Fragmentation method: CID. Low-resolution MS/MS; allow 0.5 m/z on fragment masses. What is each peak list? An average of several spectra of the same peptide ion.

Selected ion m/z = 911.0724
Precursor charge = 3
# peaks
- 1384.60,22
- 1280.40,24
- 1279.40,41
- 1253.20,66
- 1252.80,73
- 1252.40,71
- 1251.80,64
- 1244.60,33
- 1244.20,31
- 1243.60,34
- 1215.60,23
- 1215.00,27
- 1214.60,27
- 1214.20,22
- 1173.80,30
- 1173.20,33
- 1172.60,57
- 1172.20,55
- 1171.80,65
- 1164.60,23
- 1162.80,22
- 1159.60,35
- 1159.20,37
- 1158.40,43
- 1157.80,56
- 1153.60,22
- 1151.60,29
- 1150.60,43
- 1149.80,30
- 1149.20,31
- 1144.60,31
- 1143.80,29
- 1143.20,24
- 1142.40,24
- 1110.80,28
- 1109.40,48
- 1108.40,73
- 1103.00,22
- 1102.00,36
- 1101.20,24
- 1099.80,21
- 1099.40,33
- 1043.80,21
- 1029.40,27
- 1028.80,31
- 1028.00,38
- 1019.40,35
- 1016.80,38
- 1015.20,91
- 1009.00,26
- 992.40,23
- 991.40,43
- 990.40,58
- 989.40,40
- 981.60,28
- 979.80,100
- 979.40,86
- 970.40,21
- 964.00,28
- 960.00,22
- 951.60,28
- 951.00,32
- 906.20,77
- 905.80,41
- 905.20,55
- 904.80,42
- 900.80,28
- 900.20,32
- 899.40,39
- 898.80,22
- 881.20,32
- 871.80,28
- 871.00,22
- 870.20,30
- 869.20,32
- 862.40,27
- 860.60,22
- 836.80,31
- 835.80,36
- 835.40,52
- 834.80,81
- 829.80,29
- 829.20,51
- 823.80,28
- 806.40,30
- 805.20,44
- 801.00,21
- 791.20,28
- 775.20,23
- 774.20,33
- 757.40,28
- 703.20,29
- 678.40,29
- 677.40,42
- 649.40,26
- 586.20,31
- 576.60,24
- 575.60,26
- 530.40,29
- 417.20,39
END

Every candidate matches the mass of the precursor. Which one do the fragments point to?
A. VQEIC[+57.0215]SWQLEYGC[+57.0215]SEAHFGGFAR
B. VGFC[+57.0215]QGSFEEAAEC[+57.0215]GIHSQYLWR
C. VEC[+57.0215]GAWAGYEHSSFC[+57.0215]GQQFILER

Select C (VEC[+57.0215]GAWAGYEHSSFC[+57.0215]GQQFILER). b and y ions matched in the spectrum: 7 for A, 7 for B and 28 for C.

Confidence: almost certain
Explained peaks:
mz,ion
417.20,y3
530.40,y4
649.40,y10²⁺
677.40,y5
703.20,b6
774.20,b7
791.20,b14²⁺
805.20,y13²⁺ or y6
862.40,b15-H2O²⁺
871.80,b15²⁺
905.20,parent-H2O³⁺
951.00,y15²⁺
964.00,b17²⁺
979.80,y16²⁺
990.40,y8
991.40,y8 iso1
1015.20,y17²⁺
1028.00,b18²⁺
1108.40,y18²⁺
1143.80,y19²⁺
1150.60,y9
1151.60,y9 iso1
1157.80,b20²⁺
1172.20,y20²⁺
1215.00,b21²⁺
1252.40,y21²⁺
1384.60,y11